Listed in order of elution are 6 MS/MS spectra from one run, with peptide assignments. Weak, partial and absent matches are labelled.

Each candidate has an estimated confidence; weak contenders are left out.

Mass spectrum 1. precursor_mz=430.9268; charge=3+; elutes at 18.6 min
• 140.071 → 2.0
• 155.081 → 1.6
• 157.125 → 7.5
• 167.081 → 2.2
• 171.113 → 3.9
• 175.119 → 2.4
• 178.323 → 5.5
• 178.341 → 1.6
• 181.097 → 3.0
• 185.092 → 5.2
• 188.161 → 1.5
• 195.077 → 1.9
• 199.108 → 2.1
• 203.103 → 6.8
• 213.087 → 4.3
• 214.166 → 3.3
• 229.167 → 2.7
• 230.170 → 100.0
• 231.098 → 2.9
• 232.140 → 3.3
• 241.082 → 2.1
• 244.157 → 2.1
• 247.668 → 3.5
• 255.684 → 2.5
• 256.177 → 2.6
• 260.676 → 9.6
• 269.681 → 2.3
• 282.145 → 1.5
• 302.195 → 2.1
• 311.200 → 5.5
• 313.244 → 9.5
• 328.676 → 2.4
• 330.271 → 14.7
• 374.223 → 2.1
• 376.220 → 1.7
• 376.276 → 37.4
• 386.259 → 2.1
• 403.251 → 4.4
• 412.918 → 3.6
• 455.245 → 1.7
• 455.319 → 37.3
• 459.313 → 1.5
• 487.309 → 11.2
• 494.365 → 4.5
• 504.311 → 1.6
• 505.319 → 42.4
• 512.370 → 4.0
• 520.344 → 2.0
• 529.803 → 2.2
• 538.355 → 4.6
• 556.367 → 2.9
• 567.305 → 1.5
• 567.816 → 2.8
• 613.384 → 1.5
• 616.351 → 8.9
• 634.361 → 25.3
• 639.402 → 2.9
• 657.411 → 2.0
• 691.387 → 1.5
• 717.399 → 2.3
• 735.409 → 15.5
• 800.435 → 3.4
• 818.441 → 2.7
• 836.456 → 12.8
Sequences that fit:
1) K(tmt)PTTEEK(tmt) (confidence 85%)
Modified residues: a TMT 6/10/11-plex tag on K1 and a TMT 6/10/11-plex tag on K7 | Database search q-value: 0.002
Fragment annotation: 230.170 = whole tag, 505.319 = y2, 376.276 = y1, 455.319 = b2, 634.361 = y3, 735.409 = y4, 330.271 = a1, 836.456 = y5, 487.309 = y2-H2O, 616.351 = y3-H2O, 203.103 = int(TT), 185.092 = int(TT-H2O), 538.355 = b3-H2O, 213.087 = int(TE-H2O), 171.113 = int(PT-CO), 181.097 = int(PT-H2O), 556.367 = b3, 231.098 = int(TE), 639.402 = b4-H2O, 818.441 = y5-H2O, 269.681 = b3-H2O²⁺, 717.399 = y4-H2O, 199.108 = int(PT), 244.157 = y2-H2O²⁺, 657.411 = b4

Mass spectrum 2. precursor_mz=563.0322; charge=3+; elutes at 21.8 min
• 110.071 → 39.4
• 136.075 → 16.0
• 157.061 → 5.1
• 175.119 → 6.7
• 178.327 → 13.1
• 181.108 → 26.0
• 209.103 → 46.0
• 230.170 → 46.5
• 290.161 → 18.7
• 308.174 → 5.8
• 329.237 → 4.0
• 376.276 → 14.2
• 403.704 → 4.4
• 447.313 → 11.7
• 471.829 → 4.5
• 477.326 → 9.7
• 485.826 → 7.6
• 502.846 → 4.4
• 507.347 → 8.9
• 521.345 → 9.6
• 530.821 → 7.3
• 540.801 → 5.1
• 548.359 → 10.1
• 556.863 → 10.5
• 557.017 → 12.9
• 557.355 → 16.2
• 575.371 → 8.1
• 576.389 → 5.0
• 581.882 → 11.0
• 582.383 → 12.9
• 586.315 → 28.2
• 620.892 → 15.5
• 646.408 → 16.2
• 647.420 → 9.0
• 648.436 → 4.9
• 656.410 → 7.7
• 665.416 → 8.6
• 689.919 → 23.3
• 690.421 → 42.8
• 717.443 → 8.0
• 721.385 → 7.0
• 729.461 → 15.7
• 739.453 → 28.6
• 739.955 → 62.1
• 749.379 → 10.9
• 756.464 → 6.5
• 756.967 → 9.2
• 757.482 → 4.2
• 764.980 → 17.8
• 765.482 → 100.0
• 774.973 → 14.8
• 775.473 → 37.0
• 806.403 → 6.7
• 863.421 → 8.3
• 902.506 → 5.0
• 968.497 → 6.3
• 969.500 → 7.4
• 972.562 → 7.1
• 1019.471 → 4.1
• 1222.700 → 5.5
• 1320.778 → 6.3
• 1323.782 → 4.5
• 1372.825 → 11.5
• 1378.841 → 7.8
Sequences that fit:
1) K(tmt)K(tmt)GPTAAQAK(tmt) (confidence 50%)
2) (tmt)-KK(tmt)GPTAAQAK(tmt) (confidence 45%)
Localization is not certain.
Fragment annotation under the best match: 230.170 = whole tag, 557.355 = precursor-NH3³⁺, 646.408 = y4, 620.892 = b8²⁺, 376.276 = y1, 447.313 = y2, 556.863 = b7²⁺, 521.345 = b6²⁺, 665.416 = y9²⁺, 575.371 = y3, 717.443 = y5, 656.410 = b9²⁺, 485.826 = b5²⁺, 972.562 = y8

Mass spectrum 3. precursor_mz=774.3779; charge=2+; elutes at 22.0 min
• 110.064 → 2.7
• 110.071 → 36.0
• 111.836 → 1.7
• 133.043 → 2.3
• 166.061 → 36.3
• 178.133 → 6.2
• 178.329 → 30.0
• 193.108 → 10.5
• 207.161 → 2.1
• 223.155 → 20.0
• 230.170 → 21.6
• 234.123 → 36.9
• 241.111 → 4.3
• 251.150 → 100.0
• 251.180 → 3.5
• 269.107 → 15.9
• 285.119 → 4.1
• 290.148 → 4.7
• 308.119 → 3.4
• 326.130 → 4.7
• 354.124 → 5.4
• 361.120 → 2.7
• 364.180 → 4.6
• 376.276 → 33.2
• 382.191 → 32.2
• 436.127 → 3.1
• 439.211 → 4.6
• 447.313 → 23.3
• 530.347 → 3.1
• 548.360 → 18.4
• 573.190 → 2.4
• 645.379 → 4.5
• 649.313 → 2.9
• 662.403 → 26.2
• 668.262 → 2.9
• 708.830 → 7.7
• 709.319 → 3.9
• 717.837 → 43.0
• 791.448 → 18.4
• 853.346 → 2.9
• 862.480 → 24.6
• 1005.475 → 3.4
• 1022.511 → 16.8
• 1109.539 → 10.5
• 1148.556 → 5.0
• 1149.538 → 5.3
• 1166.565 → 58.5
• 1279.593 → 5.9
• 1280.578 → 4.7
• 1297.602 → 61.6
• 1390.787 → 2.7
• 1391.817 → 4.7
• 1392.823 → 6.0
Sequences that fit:
1) IHMGSC(cam)AENTAK(tmt) (confidence 99%)
Modified residues: carbamidomethylation on C6 and a TMT 6/10/11-plex tag on K12 | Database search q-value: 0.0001
Fragment annotation: 251.150 = b2, 1297.602 = y10, 1166.565 = y9, 717.837 = y11²⁺, 110.071 = imm. H, 376.276 = y1, 382.191 = b3, 662.403 = y4, 862.480 = y6, 447.313 = y2, 230.170 = whole tag, 223.155 = a2, 548.360 = y3, 791.448 = y5, 1022.511 = y7, 269.107 = int(HM), 1109.539 = y8, 708.830 = y11-H2O²⁺, 1279.593 = y10-H2O, 1149.538 = y9-NH3, 1148.556 = y9-H2O, 1280.578 = y10-NH3, 326.130 = int(HMG), 439.211 = b4, 364.180 = b3-H2O, 645.379 = y4-NH3, 241.111 = int(HM-CO), 709.319 = y11-NH3²⁺, 530.347 = y3-H2O, 649.313 = y10²⁺, 668.262 = b6-H2O, 361.120 = int(C(cam)AE), 133.043 = imm. C(cam)

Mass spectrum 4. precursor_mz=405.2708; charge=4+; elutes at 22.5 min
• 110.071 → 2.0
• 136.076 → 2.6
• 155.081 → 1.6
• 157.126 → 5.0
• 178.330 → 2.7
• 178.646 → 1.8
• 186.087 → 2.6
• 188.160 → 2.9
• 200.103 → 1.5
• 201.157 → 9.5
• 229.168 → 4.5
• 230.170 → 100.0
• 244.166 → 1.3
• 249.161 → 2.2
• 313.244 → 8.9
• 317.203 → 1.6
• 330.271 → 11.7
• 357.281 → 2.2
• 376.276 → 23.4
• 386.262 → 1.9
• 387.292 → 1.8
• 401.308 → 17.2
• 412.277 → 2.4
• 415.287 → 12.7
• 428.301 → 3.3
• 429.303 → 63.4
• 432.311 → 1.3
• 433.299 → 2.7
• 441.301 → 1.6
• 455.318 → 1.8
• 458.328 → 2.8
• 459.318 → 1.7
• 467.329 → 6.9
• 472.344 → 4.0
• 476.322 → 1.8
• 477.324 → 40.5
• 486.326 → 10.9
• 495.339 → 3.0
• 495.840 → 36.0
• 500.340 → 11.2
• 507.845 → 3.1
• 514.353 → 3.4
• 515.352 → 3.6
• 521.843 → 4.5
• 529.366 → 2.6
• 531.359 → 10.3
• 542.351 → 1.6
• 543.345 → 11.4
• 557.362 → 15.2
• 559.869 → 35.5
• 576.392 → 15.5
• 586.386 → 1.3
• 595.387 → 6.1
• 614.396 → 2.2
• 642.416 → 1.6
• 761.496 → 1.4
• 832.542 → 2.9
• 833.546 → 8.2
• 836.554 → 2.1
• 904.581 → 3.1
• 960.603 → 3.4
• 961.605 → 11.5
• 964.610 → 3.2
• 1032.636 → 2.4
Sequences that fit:
1) K(tmt)AAGAGK(tmt)VTK(tmt) (confidence 99%)
Modified residues: a TMT 6/10/11-plex tag on K1, a TMT 6/10/11-plex tag on K7 and a TMT 6/10/11-plex tag on K10 | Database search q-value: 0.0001
Fragment annotation: 230.170 = whole tag, 429.303 = b2, 477.324 = y2, 495.840 = y5²⁺, 559.869 = y7²⁺, 376.276 = y1, 401.308 = a2, 576.392 = y3, 557.362 = b4, 415.287 = int(GK(tmt)), 330.271 = a1, 543.345 = int(GAGK(tmt)), 500.340 = b3, 486.326 = int(AGK(tmt)), 531.359 = y6²⁺, 467.329 = y4²⁺, 595.387 = y8²⁺, 521.843 = b7²⁺, 472.344 = a3, 514.353 = int(GK(tmt)V), 458.328 = y4-H2O²⁺, 186.087 = int(GAG), 529.366 = a4, 412.277 = b2-NH3, 387.292 = int(GK(tmt)-CO), 459.318 = y2-H2O, 200.103 = int(AAG), 586.386 = y8-H2O²⁺

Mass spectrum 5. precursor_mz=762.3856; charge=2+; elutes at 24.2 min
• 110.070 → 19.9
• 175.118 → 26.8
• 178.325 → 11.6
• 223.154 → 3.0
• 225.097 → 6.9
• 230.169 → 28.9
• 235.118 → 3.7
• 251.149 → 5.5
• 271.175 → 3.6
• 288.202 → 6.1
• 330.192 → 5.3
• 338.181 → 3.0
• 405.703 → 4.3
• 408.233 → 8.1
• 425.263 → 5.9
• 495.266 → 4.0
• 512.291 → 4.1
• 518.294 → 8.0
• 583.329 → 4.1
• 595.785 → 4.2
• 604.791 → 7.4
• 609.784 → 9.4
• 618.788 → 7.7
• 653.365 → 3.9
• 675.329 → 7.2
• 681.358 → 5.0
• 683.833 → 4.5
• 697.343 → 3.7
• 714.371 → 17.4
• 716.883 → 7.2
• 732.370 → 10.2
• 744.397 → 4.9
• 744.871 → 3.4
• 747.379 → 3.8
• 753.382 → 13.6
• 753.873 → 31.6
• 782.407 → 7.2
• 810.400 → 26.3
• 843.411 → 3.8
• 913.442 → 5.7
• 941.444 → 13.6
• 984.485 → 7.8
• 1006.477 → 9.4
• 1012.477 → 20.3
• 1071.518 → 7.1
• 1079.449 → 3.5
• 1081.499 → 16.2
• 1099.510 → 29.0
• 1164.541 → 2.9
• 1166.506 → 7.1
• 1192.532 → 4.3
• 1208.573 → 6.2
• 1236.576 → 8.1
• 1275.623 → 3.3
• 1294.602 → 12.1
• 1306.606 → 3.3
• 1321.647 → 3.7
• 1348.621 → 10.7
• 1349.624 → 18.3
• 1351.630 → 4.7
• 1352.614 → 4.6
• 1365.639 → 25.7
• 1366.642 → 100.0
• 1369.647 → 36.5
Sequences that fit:
1) (tmt)-KC(cam)YEMASHLR (confidence 98%)
Modified residues: a TMT 6/10/11-plex tag on the N-terminus and carbamidomethylation on C2
Fragment annotation: 753.873 = precursor-NH3²⁺, 1099.510 = b7, 230.169 = whole tag, 175.118 = y1, 810.400 = b4, 1012.477 = b6, 110.070 = imm. H, 714.371 = y6, 1081.499 = b7-H2O, 753.382 = precursor-H2O²⁺, 941.444 = b5, 609.784 = b8-H2O²⁺, 1006.477 = y8, 1236.576 = b8, 408.233 = y3-NH3, 518.294 = b2, 984.485 = a6, 618.788 = b8²⁺, 782.407 = a4, 675.329 = b9²⁺, 1166.506 = y9, 1071.518 = a7, 225.097 = int(SH), 1208.573 = a8, 288.202 = y2, 425.263 = y3, 913.442 = a5, 251.149 = int(HL), 681.358 = b3, 512.291 = y4, 583.329 = y5, 495.266 = y4-NH3, 653.365 = a3, 843.411 = y7, 697.343 = y6-NH3, 271.175 = y2-NH3, 338.181 = int(SHL), 223.154 = int(HL-CO)

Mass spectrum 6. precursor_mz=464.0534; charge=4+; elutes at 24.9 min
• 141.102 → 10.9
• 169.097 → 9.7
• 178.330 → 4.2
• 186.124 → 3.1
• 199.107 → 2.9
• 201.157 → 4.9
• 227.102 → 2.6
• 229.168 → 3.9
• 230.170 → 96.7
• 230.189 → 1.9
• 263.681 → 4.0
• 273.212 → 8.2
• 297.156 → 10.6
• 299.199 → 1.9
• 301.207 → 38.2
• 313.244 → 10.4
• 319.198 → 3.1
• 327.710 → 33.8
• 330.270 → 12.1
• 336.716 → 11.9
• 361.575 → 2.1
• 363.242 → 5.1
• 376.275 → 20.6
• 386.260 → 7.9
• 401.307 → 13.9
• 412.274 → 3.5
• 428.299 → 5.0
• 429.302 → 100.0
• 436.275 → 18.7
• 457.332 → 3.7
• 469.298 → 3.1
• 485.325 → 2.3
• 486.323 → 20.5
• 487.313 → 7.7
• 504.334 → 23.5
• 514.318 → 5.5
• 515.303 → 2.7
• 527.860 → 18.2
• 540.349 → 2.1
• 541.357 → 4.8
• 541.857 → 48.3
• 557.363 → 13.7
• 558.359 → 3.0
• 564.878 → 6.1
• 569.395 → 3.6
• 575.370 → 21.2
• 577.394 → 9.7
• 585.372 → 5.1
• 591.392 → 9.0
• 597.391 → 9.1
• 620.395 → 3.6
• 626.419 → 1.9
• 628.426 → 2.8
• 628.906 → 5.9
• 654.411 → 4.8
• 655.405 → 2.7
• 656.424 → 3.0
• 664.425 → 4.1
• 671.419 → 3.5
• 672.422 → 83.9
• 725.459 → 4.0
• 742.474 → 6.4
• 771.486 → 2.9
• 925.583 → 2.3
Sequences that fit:
1) K(tmt)APAQK(tmt)VPAQK(tmt) (confidence 65%)
2) (tmt)-KAPAQK(tmt)VPAQK(tmt) (confidence 30%)
Localization is not certain.
Fragment annotation under the best match: 429.302 = b2, 230.170 = whole tag, 672.422 = y4, 541.857 = b6²⁺, 504.334 = y2, 575.370 = y3, 376.275 = y1, 486.323 = y2-H2O, 401.307 = a2, 557.363 = y3-H2O, 330.270 = a1, 336.716 = y4²⁺, 141.102 = int(AP-CO), 297.156 = int(PAQ), 169.097 = int(AP), 597.391 = b4, 591.392 = b7²⁺, 564.878 = y6²⁺, 628.906 = y7²⁺, 654.411 = y4-H2O, 664.425 = y8²⁺, 263.681 = b3²⁺, 457.332 = int(K(tmt)V), 569.395 = a4, 620.395 = y7-NH3²⁺, 412.274 = b2-NH3, 656.424 = int(AQK(tmt)V), 771.486 = y5, 361.575 = b6³⁺, 299.199 = b4²⁺

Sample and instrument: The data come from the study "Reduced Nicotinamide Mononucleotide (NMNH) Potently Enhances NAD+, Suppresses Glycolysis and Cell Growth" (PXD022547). Source species: Homo sapiens. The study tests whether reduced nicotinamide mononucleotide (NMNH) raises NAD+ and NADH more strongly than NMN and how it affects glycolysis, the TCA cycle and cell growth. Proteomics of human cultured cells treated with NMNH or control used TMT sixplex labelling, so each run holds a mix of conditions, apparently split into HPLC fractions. Experimental condition: material: cultured cells. Cleavage enzyme: trypsin. Instrument used: Orbitrap Fusion Lumos. Fragmentation used: HCD.